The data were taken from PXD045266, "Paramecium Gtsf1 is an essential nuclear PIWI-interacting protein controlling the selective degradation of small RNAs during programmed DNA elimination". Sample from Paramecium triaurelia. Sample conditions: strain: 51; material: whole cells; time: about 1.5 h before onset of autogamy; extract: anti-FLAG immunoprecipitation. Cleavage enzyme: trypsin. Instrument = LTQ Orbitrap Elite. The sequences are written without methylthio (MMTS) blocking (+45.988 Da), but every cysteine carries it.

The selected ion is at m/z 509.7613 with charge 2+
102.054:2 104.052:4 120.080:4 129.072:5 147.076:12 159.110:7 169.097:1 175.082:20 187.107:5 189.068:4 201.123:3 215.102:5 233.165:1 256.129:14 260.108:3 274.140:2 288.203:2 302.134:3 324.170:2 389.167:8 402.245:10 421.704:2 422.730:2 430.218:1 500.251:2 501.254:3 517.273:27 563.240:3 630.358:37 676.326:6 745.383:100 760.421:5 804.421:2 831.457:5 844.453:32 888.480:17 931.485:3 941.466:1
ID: SSVDIDNLR [very high]
Error: -1.0 ppm
Matched intensity: 73%
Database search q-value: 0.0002
Precursor neutral mass: 1017.508 Da
Residues whose order the peaks leave open: L8-R9
Interpreted peaks: 288.20 y(2), 402.25 y(3), 517.27 y(4), 630.36 y(5), 745.38 y(6), 844.45 y(7), 422.73 y(7)²⁺, 931.49 y(8), 274.14 b(3), 389.17 b(4), 500.25 y(4)-NH3, 256.13 b(3)-H2O, 147.08 a(2), 169.10 internal SV-H2O, 187.11 internal SV, 215.10 internal VD, 302.13 internal SVD